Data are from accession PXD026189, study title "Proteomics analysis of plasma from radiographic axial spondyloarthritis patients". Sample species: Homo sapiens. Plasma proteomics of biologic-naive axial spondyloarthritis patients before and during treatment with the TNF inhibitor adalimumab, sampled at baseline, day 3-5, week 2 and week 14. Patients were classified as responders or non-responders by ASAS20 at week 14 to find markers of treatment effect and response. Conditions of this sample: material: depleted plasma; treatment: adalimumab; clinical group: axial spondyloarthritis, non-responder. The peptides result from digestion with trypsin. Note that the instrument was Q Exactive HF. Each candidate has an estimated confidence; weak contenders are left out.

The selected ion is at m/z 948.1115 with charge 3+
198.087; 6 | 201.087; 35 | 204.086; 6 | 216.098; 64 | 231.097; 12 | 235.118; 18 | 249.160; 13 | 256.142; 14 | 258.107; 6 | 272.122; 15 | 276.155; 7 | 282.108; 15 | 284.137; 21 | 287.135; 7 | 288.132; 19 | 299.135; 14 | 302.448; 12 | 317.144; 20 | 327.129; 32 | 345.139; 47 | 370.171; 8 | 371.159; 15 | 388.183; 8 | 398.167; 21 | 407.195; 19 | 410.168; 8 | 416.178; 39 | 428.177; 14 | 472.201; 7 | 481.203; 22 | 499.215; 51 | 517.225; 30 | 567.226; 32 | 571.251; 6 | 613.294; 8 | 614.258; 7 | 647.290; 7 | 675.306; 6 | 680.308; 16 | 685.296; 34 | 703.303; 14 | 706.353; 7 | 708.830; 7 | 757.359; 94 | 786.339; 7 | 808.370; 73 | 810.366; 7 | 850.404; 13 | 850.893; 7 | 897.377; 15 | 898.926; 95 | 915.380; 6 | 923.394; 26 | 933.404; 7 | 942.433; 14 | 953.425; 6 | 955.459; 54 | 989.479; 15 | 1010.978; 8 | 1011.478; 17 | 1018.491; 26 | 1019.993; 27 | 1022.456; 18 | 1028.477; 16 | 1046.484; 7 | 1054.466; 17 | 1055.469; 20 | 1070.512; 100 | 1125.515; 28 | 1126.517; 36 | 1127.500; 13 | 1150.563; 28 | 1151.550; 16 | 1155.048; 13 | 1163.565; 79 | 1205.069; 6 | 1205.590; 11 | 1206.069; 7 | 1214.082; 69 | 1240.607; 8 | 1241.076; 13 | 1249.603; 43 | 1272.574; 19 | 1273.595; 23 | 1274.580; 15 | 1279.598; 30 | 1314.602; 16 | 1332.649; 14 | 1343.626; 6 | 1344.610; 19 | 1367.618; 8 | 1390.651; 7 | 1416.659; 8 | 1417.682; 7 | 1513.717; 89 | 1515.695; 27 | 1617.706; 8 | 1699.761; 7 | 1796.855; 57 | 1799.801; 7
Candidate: SGAQ(deam)ATWTELPWPHEKVDGALC(cam)MEK
Estimated probability: 0.99
Formula: C125H188N32O40S2; Bonds covered: 20 of 24; Residues the ladder does not order: S1-A3, G19-A20, E24-K25
Ions assigned: b3-18 = 198.087, internal AQ(deam) = 201.087, b3 = 216.098, internal TE = 231.097, internal PH = 235.118, internal PW-28 = 256.142, internal GAQ(deam) = 258.107, internal AQ(deam)A = 272.122, y2 = 276.155, internal PW = 284.137, internal TW = 288.132, a4 = 317.144, b4-18 = 327.129, b4 = 345.139, a5 = 388.183, b5-18 = 398.167, y3 = 407.195, b5 = 416.178, b6-18 = 499.215, b6 = 517.225, y4 = 567.226, internal PWPHE = 647.290, a7 = 675.306, y5 = 680.308, b7-18 = 685.296, b7 = 703.303, internal PHEKVD = 706.353, y12^2 = 708.830, y13^2 = 757.359, b8-18 = 786.339, y7 = 808.370, y14^2 = 850.404, y15^2 = 898.926, b9-18 = 915.380, y8 = 923.394, b9 = 933.404, p-17^3 = 942.433, y16^2 = 955.459, y17-18^2 = 1010.978, y17-17^2 = 1011.478, y17^2 = 1019.993, y9 = 1022.456, b10-18 = 1028.477, b10 = 1046.484, y18^2 = 1070.512, b11-18 = 1125.515, b11-17 = 1126.517, y10 = 1150.563, y19-17^2 = 1155.048, y19^2 = 1163.565, y20-18^2 = 1205.069, y20^2 = 1214.082, y21-18^2 = 1240.607, y21-17^2 = 1241.076, y21^2 = 1249.603, y11 = 1279.598, y12 = 1416.659, y13 = 1513.717, y14 = 1699.761, y15 = 1796.855